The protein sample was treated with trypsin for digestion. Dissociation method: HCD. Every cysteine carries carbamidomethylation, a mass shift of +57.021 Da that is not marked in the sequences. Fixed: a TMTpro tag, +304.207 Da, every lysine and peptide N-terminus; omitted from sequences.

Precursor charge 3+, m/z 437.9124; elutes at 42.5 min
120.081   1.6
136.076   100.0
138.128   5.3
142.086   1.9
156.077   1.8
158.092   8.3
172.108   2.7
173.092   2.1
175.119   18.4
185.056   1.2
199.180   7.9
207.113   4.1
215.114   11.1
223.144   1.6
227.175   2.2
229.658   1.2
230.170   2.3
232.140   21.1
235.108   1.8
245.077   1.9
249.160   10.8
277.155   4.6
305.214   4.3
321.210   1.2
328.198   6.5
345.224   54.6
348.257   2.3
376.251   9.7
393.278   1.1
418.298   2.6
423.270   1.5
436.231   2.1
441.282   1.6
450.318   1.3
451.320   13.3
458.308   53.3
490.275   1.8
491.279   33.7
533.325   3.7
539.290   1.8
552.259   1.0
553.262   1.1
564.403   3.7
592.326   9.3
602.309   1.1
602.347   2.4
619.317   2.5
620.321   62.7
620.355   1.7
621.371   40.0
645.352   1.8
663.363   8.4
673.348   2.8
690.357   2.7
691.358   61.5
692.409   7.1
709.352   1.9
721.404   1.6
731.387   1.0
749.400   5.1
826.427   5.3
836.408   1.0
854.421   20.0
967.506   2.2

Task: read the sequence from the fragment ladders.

The 3+ precursor ion, m/z 437.9124, has neutral mass 1310.715 Da.

y fragments, read from the C-terminus, starting with one water and one proton (19.018):
y1 175.119: +156.101 = R
y2 232.140: +57.021 = G
y3 345.224: +113.084 = L/I
y4 458.308: +113.084 = L/I
y5 621.371: +163.063 = Y
y6 692.409: +71.038 = A
From the end of the y ladder to the whole peptide (MH+): 619.31 = possibly E + W, after taking off the terminal +304.21 (order not shown)

b series from the N-terminal end, starting value H+ (1.007):
b1 376.251: +375.244 = A with the terminal +304.21
b2 491.279: +115.028 = D
b3 620.321: +129.042 = E
b4 691.358: +71.037 = A
b5 854.421: +163.063 = Y
b6 967.506: +113.085 = L/I
Taking water and the last b ion from MH+ leaves 326.21 = a stretch that the mass alone does not identify

The matched sequence, ADEAYLIGR, has a theoretical mass of 1310.716 Da. These steps cannot tell L from I.

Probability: 99%
Annotation: [(136.076, "immonium Y"), (158.092, "y1-NH3"), (175.119, "y1"), (199.180, "internal-LI-CO"), (207.113, "internal-AY-CO"), (215.114, "y2-NH3"), (227.175, "internal-LI"), (229.658, "y4 2+"), (232.140, "y2"), (235.108, "internal-AY"), (245.077, "internal-DE"), (249.160, "internal-YL-CO"), (277.155, "internal-YL"), (305.214, "tag ion"), (328.198, "y3-NH3"), (345.224, "y3"), (348.257, "a1"), (376.251, "b1"), (441.282, "y4-NH3"), (458.308, "y4"), (491.279, "b2"), (592.326, "a3"), (602.309, "b3-H2O"), (620.321, "b3"), (621.371, "y5"), (663.363, "a4"), (673.348, "b4-H2O"), (691.358, "b4"), (692.409, "y6"), (826.427, "a5"), (836.408, "b5-H2O"), (854.421, "b5"), (967.506, "b6")]